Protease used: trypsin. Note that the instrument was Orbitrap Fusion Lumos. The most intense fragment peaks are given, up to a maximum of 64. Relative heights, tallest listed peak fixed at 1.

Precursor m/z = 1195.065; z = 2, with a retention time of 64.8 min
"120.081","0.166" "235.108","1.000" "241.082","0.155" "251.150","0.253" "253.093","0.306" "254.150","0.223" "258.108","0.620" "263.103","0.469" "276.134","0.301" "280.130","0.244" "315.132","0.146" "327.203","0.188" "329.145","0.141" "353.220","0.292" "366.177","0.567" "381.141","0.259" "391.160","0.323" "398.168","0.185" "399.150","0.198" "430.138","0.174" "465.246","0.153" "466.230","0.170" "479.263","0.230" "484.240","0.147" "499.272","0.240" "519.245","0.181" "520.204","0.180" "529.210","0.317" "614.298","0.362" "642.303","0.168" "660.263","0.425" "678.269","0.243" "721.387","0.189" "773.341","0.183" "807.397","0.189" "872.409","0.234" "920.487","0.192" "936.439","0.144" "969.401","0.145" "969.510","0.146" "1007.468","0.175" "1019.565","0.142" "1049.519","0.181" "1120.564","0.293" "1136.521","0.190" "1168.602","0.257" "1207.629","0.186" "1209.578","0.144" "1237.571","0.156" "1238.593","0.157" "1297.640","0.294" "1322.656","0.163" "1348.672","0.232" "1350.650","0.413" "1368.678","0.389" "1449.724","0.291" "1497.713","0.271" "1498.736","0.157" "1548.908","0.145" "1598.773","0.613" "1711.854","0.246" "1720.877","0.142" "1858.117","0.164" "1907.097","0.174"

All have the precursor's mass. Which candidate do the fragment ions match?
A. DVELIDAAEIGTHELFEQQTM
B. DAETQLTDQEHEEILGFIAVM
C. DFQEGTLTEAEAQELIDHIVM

C - DFQEGTLTEAEAQELIDHIVM. A count of matched b and y ions gives 0 for A, 0 for B and 13 for C.

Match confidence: confident
Peak identities: y(4) at 499.272; y(5) +D at 614.298; y(8) +ELI at 969.510; y(10) +AQ at 1168.602; y(11) +E at 1297.640; y(12) +A at 1368.678; y(13) +E at 1497.713; y(14) +T at 1598.773; y(15) +L at 1711.854; b(2) +DF at 263.103; b(3) +Q at 391.160; b(4) +E at 520.204; b(6) +GT at 678.269; y(12)-H2O at 1350.650; b(6)-H2O at 660.263; b(7)-H2O at 773.341; a(2) at 235.108; internal-QEG at 315.132; internal-EAQ at 329.145; internal-IDH at 366.177; internal-DHIV at 465.246; internal-LIDH at 479.263; imm. F at 120.081